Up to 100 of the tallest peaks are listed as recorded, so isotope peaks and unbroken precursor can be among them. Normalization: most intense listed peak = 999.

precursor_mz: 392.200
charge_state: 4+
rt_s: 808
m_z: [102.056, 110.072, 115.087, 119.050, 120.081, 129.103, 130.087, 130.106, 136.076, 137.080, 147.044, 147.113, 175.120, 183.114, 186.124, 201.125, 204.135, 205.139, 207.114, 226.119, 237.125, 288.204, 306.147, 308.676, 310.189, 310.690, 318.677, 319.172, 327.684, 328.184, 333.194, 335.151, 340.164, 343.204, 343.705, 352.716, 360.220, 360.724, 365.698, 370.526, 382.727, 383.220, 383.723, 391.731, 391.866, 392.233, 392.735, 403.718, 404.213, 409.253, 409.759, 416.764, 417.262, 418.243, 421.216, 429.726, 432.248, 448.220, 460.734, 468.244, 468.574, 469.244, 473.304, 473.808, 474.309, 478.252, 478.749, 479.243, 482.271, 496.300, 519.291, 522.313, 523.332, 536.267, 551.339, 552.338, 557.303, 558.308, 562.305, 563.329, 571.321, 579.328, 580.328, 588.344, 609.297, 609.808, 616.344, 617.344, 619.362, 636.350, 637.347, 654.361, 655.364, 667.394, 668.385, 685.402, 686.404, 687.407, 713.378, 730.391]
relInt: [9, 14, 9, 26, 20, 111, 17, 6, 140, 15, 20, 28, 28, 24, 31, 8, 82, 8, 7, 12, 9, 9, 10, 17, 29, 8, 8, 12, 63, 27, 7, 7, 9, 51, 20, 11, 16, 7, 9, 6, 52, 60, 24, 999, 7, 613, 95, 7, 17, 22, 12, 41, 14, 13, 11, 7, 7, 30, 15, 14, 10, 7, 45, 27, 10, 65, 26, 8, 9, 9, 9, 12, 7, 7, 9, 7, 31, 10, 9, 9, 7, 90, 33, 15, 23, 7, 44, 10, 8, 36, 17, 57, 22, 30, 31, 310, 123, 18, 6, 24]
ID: FGKYDPQNPTKDR, probability 99%
PTMs: none; Intensity explained: 11%; Cleavages seen: 8 of 12; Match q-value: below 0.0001; Protein match: Dissimilatory sulfite reductase beta subunit (SAMN02745219_00873, A0A1M6DA33)
Matched peaks:
120.081	immonium F
136.076	immonium Y
137.080	immonium Y iso1
175.120	y1+
306.147	b5++
308.676	y5++
319.172	y8+++
333.194	b3+
365.698	y6++
418.243	y3+
421.216	y7-NH3++
429.726	y7++
478.252	y8++
478.749	y8++ iso1
519.291	y4+
616.344	y5+
617.344	y5+ iso1
730.391	y6+

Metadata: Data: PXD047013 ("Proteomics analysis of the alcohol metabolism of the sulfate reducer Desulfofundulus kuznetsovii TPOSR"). The origin of the sample is Desulfofundulus sp. TPOSR. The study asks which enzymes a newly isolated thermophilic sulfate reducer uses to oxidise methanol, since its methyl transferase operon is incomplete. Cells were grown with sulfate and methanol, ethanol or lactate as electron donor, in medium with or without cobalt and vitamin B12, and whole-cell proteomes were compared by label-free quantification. Experimental condition: strain: TPOSR (DSM 110707); genome: GCF_011393055.1; material: cells; treatment: lactate (20 mM) as electron donor; time: mid-exponential phase. Enzyme used for proteolysis: trypsin. Instrument used: Orbitrap Exploris 480. Fragmentation used: HCD.